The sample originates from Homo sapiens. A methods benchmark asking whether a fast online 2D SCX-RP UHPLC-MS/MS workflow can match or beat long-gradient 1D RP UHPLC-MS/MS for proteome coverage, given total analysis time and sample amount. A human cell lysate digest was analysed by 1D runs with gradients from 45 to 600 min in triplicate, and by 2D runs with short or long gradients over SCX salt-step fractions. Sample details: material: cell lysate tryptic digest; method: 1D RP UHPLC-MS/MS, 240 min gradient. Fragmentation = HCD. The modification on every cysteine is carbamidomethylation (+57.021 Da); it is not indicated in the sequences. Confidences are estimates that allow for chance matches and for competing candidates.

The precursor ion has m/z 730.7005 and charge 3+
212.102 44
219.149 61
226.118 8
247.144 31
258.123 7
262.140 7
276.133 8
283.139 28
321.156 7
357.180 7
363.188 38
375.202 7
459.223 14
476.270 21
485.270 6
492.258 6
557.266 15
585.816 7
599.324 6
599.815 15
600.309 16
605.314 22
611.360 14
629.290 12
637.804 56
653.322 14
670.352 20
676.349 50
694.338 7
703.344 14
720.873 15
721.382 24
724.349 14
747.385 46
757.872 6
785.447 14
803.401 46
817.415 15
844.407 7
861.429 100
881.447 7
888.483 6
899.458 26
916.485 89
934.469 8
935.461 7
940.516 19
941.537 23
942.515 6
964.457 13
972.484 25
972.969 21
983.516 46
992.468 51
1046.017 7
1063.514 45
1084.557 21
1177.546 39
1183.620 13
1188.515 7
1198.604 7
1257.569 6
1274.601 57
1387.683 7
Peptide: VFANKQDLPNAMNAAEITDK (99%)
Mods: none
Error: +0.5 ppm
Share of listed intensity explained: 68%
Order not shown by the fragments: A3-D7, D19-K20
Matched peaks:
| m/z | ion |
|---|---|
| 262.140 | y2 +DK |
| 363.188 | y3 +T |
| 476.270 | y4 +I |
| 605.314 | y5 +E |
| 676.349 | y6 +A |
| 747.385 | y7 +A |
| 861.429 | y8 +N |
| 992.468 | y9 +M |
| 1063.514 | y10 +A |
| 1177.546 | y11 +N |
| 1274.601 | y12 +P |
| 637.804 | y12++ |
| 1387.683 | y13 +L |
| 694.338 | y13++ |
| 972.484 | y18++ |
| 1046.017 | y19++ +F |
| 247.144 | b2 +VF |
| 803.401 | b7 |
| 916.485 | b8 +L |
| 1198.604 | b11 +PNA |
| 599.815 | b11++ |
| 757.872 | b14++ +MNA |
| 844.407 | y8-NH3 |
| 1257.569 | y12-NH3 |
| 629.290 | y12-NH3++ |
| 899.458 | b8-NH3 |
| 219.149 | a2 |
| 212.102 | PN internal |
| 283.139 | PNA internal |
| 485.270 | KQDL internal |